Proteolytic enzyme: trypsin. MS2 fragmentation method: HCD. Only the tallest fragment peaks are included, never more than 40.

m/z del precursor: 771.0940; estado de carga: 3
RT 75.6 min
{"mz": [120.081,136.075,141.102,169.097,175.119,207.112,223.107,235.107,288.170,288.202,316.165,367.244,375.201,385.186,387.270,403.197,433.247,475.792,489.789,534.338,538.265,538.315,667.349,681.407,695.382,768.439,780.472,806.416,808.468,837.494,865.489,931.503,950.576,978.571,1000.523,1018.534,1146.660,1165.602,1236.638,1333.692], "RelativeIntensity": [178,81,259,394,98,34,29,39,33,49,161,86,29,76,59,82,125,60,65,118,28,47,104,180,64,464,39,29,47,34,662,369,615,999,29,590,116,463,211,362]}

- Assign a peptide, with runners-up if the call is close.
  PLRPGSSLGLPAFSYSFFVIR (prob. 0.99)

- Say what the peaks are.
  175.12 (y1), 288.20 (y2), 387.27 (y3), 534.34 (y4), 681.41 (y5), 768.44 (y6), 931.50 (y7), 1018.53 (y8), 1165.60 (y9), 1236.64 (y10), 1333.69 (y11), 667.35 (y11++), 367.24 (b3), 695.38 (b7), 808.47 (b8), 865.49 (b9), 433.25 (b9++), 978.57 (b10), 489.79 (b10++), 538.32 (b11++), 1146.66 (b12), 1000.52 (y8-H2O), 780.47 (a8), 837.49 (a9), 950.58 (a10), 141.10 (int. PA-CO), 169.10 (int. PA), 207.11 (int. FS-CO), 235.11 (int. FS), 316.17 (int. PAF), 403.20 (int. PAFS), 120.08 (Imm-F), 136.08 (Imm-Y)

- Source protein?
  Heparanase (HPSE, Q9Y251), residues 515 to 535.

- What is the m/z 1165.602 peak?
  mz=1165.602; ion=y9; description=the last 9 residues (FSYSFFVIR), charge 1+

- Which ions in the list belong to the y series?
  y1, y2, y3, y4, y5, y6, y7, y8, y9, y10 and y11.

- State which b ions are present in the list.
  b3, b7, b8, b9, b10, b11 and b12.